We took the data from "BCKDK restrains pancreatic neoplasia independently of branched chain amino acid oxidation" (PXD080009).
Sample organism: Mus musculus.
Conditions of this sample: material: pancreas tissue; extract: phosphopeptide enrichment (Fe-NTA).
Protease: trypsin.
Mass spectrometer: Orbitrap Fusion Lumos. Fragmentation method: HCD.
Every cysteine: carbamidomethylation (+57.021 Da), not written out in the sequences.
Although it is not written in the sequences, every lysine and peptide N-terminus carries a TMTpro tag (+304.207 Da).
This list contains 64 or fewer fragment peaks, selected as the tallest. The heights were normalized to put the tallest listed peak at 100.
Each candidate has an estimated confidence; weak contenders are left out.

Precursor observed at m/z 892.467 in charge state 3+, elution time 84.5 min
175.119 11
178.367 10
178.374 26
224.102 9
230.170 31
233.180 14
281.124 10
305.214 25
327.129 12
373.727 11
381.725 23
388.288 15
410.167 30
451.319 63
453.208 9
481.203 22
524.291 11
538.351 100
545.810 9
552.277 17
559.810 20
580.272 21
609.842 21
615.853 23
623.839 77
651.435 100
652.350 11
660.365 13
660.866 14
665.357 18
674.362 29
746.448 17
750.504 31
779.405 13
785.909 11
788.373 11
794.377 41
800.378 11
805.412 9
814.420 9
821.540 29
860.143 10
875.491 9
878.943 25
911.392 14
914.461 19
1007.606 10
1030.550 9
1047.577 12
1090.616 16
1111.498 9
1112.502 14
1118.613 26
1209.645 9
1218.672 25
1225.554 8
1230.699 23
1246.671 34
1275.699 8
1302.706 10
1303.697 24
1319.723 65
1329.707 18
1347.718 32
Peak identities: y(1) +K 451.319; y(2) +S 538.351; y(3) +L 651.435; y(4) +V 750.504; y(5) +A 821.540; y(7) +GE 1007.606; b(4) 746.448; b(4)++ 373.727; b(5) +E 875.491; b(7) +TA 1047.577; b(7)++ 524.291; b(8) +A 1118.613; b(8)++ 559.810; b(9) +Q 1246.671; b(9)++ 623.839; b(10) +T 1347.718; b(10)++ 674.362; y(10)-H3PO4 1230.699; y(10)-H3PO4++ 615.853; b(7)-NH3 1030.550; b(10)-H2O 1329.707; b(10)-H2O++ 665.357; b(13)-H3PO4++ 785.909; b(14)-H3PO4++ 814.420; b(15)-H3PO4++ 878.943; b(16)-H3PO4++ 914.461; a(8) 1090.616; a(9) 1218.672; a(10) 1319.723; whole tag 305.214
Call: GLRDETAAQTPGS[+79.9663]GEAVLSK
Posterior probability: 99%
Elemental formula: C98[13C]14H190N27[15N]4O41P
Source protein: Transport and Golgi organization protein 1 homolog (Mia3, Q8BI84)
Position in protein: 808-827
Precursor neutral mass: 2674.379 Da